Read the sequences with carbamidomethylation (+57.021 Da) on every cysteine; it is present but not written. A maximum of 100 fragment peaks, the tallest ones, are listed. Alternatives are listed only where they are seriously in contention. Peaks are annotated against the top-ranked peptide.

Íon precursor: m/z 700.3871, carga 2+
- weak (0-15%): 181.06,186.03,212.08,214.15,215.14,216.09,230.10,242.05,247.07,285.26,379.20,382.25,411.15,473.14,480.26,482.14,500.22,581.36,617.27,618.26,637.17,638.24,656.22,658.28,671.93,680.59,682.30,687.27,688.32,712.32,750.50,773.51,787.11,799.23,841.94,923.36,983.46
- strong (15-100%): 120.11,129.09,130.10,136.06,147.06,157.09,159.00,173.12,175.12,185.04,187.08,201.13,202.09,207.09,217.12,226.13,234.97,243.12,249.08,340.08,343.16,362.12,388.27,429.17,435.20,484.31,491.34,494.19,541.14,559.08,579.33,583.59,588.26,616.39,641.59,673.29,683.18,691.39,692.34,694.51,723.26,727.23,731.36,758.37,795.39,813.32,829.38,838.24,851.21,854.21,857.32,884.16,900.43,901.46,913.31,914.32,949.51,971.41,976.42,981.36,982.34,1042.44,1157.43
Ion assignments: 175.12 = y1 +R, 559.08 = y5, 616.39 = y6 +G, 687.27 = y7 +A, 758.37 = y8 +A, 829.38 = y9 +A, 900.43 = y10 +A, 971.41 = y11 +A, 1042.44 = y12 +A, 216.09 = b3 +SGA, 429.17 = b6 +AAA, 500.22 = b7 +A, 157.09 = y1-H2O, 340.08 = b5-H2O, 411.15 = b6-H2O, 482.14 = b7-H2O, 691.39 = parent-H2O 2+, 617.27 = y6 M+1, 901.46 = y10 M+1
Sequence: SGAAAAAAAAAGVSVVR
Assignment confidence: firm, 99%
Calculated mass: 1398.7579 Da | Mass error: +1.2 ppm | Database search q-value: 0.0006 | Observed mass: 1398.760 Da | Residues the ladder does not order: S1-A3, V13-V16

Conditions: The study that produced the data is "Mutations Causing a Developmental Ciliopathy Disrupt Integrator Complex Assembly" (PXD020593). Species listed for the study: Drosophila melanogaster and Homo sapiens. The sample: strain: S2. The digestion used trypsin. What were the spectra measured on? Orbitrap Fusion. Low-resolution MS/MS; allow 0.5 m/z on fragment masses.